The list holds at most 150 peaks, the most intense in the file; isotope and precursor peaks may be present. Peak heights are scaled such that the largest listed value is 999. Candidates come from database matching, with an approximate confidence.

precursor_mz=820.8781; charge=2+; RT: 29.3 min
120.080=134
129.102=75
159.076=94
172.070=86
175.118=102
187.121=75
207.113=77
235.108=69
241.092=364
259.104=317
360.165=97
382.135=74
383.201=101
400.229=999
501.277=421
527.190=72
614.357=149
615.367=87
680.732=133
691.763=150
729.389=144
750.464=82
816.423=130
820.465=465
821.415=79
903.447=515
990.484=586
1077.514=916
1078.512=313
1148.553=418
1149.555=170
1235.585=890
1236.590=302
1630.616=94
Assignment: GNSFSASSSSDLTPQR - 99%
Mods: none
Formula: C66H105N21O28
Monoisotopic mass: 1639.7438 Da
Precursor error: -1.3 ppm
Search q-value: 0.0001
Protein: Toxolysin TLN4 (TGGT1_206510, S7UUS1)
Location: 508-523
Organism: Toxoplasma gondii
Precursor neutral mass: 1639.742 Da
Ion assignments:
120.080	imm(F)
159.076	internal-SA
172.070	b2
175.118	y1
207.113	internal-SF-CO
235.108	internal-SF
241.092	b3-H2O
259.104	b3
383.201	y3-NH3
400.229	y3
501.277	y4
614.357	y5
729.389	y6
816.423	y7
903.447	y8
990.484	y9
1077.514	y10
1078.512	y10+i
1148.553	y11
1149.555	y11+i
1235.585	y12
1236.590	y12+i

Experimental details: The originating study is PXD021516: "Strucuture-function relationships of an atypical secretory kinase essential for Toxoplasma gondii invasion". Taxon: Toxoplasma gondii GT1. The protein sample was treated with trypsin for digestion. The mass spectrometer used for acquisition was Q Exactive Plus.